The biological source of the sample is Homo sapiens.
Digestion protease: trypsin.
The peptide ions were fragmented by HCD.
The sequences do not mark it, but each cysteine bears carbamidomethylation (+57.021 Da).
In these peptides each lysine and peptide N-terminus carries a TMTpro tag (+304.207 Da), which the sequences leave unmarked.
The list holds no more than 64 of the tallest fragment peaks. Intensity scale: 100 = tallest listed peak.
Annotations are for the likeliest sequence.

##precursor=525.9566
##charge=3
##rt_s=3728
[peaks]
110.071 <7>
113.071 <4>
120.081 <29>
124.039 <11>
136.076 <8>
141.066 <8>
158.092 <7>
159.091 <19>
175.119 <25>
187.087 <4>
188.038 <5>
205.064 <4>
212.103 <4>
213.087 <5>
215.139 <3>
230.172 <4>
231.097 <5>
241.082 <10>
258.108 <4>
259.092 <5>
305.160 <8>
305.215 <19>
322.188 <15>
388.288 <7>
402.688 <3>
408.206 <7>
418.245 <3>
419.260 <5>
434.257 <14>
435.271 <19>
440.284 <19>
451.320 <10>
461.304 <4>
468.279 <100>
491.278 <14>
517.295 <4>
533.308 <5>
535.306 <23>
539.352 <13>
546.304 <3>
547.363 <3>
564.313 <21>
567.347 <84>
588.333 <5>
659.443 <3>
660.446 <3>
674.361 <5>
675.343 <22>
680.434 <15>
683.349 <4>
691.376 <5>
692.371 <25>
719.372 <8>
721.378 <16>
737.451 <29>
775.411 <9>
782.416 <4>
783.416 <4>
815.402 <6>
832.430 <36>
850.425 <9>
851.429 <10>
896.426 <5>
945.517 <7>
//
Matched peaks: 175.119 y1 +R, 322.188 y2 +F, 435.271 y3 +L, 564.313 y4 +E, 692.371 y5 +Q, 896.426 y7 +GM(+15.99), 468.279 b1 +Y, 567.347 b2 +V, 680.434 b3 +L, 737.451 b4 +G, 158.092 y1-NH3, 305.160 y2-NH3, 418.245 y3-NH3, 546.304 y4-H2O, 674.361 y5-H2O, 675.343 y5-NH3, 775.411 y6-CH4SO, 832.430 y7-CH4SO, 945.517 y8-CH4SO, 440.284 a1, 539.352 a2, 205.064 int GM(+15.99), 258.108 int QE, 120.081 imm. F, 136.076 imm. Y, 305.215 tag ion
Candidate peptides: {"YVLGM(+15.99)QELFR": "very high"}
Modified residues: oxidation on M5
Monoisotopic mass: 1574.8451 Da
Mass error: +1.8 ppm
Explained intensity: 66%
Taxon: Homo sapiens
Neutral mass: 1574.848 Da
Stretches of unproven order: none